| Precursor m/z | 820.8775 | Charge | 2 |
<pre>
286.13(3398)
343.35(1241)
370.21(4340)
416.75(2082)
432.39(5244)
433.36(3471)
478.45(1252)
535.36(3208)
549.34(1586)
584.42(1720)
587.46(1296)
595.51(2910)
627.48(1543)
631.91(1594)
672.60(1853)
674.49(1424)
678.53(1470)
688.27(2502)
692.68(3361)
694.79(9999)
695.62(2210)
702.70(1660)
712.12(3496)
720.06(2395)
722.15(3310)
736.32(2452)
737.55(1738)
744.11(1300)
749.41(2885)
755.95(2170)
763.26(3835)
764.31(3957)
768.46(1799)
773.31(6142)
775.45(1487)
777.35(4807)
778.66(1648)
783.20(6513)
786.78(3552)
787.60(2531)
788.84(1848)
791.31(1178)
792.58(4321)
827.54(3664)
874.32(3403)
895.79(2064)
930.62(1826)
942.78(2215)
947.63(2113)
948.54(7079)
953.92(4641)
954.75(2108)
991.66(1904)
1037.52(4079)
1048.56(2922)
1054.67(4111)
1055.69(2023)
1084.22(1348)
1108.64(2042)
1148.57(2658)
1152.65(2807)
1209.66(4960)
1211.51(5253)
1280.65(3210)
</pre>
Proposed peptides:
  (ac)-SRTAESTGDFDAVSR (very strong, 99%)
Error: -2.0 ppm
Matched intensity: 19%
Backbone bonds with an ion: 7 of 14
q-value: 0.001
Species: Haloferax volcanii
Residues the ladder does not order: S1-R2, T3-E5, G8-D9, F10-D11, V13-R15
Labelled peaks:
- 286.13: b2
- 343.35: y3-H2O
- 370.21: b3-NH3
- 432.39: y4
- 587.46: b5
- 674.49: b6
- 678.53: y13²⁺
- 775.45: b7
- 947.63: b9
- 1054.67: y10
- 1055.69: y10 13C
- 1209.66: b11
- 1280.65: b12

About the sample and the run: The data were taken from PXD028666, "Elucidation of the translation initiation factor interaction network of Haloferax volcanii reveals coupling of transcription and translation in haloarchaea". The sample was sourced from Haloferax volcanii. Recorded for this sample: material: cytoplasmic extract, nickel affinity eluate; extract: His6-tag co-affinity isolation, tryptic digest. The proteins had been digested by trypsin. For these measurements the instrument was LTQ Orbitrap Velos and fragmentation was done by CID. MS2 resolution: low (0.5 m/z tolerance).